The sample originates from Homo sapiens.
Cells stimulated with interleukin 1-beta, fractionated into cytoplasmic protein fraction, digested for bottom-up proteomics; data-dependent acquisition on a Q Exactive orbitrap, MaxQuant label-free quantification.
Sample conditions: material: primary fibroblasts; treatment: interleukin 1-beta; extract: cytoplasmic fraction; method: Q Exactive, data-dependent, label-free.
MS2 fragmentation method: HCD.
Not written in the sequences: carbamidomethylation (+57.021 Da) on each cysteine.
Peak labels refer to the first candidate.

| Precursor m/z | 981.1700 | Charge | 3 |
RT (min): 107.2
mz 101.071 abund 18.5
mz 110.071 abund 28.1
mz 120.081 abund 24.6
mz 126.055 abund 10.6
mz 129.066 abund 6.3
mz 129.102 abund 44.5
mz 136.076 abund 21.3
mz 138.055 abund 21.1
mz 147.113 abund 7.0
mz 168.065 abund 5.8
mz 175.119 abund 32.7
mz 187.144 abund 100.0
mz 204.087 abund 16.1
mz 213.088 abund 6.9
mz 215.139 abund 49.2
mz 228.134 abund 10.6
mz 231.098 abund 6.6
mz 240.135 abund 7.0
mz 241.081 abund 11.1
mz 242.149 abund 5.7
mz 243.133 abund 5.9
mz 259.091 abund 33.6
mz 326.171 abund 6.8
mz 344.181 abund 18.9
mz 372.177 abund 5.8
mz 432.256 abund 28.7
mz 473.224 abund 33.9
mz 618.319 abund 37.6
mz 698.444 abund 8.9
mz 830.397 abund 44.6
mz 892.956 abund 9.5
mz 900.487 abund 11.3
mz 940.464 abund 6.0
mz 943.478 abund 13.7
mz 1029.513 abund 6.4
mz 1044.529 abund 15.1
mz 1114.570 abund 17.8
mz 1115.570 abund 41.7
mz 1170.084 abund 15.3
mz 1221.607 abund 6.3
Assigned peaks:
175.119	y1 +R
432.256	y3 +KE
618.319	y5 +AD
830.397	y7 +PD
943.478	y8 +L
1044.529	y9 +T
1115.570	y10 +A
892.956	y15^2
1029.513	y18^2 +TTA
1114.570	y20^2 +GL
215.139	b2 +TI
344.181	b3 +E
473.224	b4 +E
1170.084	y21-NH3^2
326.171	b3-H2O
187.144	a2
213.088	internal PD
231.098	internal EE-CO
241.081	internal EE-H2O
242.149	internal IQ
243.133	internal IE
259.091	internal EE
372.177	internal IEE
101.071	Q immonium
110.071	H immonium
120.081	F immonium
Putative peptide: TIEEIQGLTTAHEQFKATLPDADKER - high
Modifications: none
Formula: C127H205N35O45
Mass error: +1.8 ppm
Bonds covered: 13 of 25
From protein: Alpha-actinin-1 (ACTN1, P12814)
Protein positions: 540-565
Protein's organism: Homo sapiens
Precursor neutral mass: 2940.488 Da
Stretches of unproven order: T1-I2, I5-Q6, G7-L8, T9-A11, H12-K16, P20-D21, A22-D23, K24-E25